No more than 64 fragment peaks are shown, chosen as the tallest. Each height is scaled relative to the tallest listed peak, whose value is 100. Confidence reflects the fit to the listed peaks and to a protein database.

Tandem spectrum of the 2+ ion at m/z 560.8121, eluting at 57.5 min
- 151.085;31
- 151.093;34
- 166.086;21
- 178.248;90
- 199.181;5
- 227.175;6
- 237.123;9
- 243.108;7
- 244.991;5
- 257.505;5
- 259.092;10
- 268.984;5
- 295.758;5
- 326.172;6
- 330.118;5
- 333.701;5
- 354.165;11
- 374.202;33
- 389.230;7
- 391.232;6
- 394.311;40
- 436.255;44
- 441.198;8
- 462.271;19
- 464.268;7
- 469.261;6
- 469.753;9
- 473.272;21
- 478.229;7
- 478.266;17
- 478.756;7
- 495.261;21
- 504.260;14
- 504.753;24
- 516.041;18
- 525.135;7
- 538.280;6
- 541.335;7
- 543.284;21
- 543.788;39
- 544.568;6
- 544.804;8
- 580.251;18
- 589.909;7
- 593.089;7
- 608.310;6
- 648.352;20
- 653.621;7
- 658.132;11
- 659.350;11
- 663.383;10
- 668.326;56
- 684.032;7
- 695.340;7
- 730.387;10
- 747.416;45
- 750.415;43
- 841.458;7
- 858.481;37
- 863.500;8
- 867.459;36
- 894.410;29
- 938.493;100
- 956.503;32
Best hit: VYKAWVNQL
Assignment confidence: 99%
Other contenders: none found
Molecular formula: C54H81N13O13
Monoisotopic mass: 1119.6077 Da
Error: +1.8 ppm
Matched intensity: 20%
Backbone bonds with an ion: 6 of 8
Protein: Ras GTPase-activating-like protein IQGAP2 (IQGAP2, Q13576)
Residues: 1007-1015
Protein's organism: Homo sapiens
Order taken from the database: V1-Y2, N7-Q8
Peak identities: y3 +NQL (374.202) | y4 +V (473.272) | y5 +W (659.350) | y6 +A (730.387) | y7 +K (858.481) | b3 +VYK (391.232) | b4 +A (462.271) | b5 +W (648.352) | b6 +V (747.416) | b8++ +NQ (495.261) | y7-NH3 (841.458)
Likely also present: EEISNLKAAF, 2+, precursor 561.30. Ions: y1 (166.086) | y2 (237.123) | b2 (259.092) | y4 (436.255) | y6 (663.383) | y7 (750.415) | y8 (863.500) | b9 (956.503)

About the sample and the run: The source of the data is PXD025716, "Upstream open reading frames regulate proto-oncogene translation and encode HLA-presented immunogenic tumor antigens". Taxon: Homo sapiens. Immunopeptidome study searching for HLA class I ligands derived from upstream open reading frames (uORFs) in malignant and benign tissues to find tumor-associated antigens. This deposit holds only benign CD34-enriched hematopoietic progenitor cells from five donors, each measured in 3 to 5 technical replicate injections. Undigested sample; no protease applied. The fragments were produced by CID.